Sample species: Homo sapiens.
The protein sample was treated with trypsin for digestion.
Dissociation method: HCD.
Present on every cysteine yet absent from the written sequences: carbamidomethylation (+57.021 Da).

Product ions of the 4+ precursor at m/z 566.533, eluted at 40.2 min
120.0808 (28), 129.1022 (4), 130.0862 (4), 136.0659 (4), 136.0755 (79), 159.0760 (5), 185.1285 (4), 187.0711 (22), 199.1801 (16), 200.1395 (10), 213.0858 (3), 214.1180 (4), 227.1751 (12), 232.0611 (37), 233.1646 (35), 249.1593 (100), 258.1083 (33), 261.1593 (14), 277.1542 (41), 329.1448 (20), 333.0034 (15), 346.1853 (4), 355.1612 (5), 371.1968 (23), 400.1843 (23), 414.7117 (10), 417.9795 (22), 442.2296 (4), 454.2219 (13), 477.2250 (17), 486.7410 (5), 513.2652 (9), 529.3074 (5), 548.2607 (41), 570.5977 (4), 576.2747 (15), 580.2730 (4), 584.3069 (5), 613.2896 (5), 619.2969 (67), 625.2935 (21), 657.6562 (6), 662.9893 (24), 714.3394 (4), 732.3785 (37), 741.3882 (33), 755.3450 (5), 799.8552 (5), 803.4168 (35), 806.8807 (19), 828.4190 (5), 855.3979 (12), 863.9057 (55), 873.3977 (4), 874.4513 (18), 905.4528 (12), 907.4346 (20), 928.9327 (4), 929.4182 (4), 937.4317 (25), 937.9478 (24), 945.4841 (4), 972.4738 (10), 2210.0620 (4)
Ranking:
* YLLFNGQRPSDGSSPDRPEK (high, 90%)
Elemental formula: C98H151N29O33
Matched intensity: 54%
Species: Homo sapiens
Observed mass: 2262.103 Da
Peak labels:
m/z 529.31: y4
m/z 741.39: y6
m/z 371.20: y6++
m/z 828.42: y7
m/z 414.71: y7++
m/z 972.47: y9
m/z 486.74: y9++
m/z 714.34: y13++
m/z 806.88: y15++
m/z 863.91: y16++
m/z 576.27: y16+++
m/z 937.43: y17++
m/z 625.29: y17+++
m/z 662.99: y18+++
m/z 277.15: b2
m/z 129.10: y1-H2O
m/z 130.09: y1-NH3
m/z 855.40: y16-NH3++
m/z 928.93: y17-NH3++
m/z 249.16: a2
m/z 199.18: int(LL-CO)
m/z 213.09: int(PD)
m/z 227.18: int(LL)
m/z 233.16: int(LF-CO)
m/z 261.16: int(LF)
m/z 329.14: int(GSSP)
m/z 120.08: immonium F
m/z 136.08: immonium Y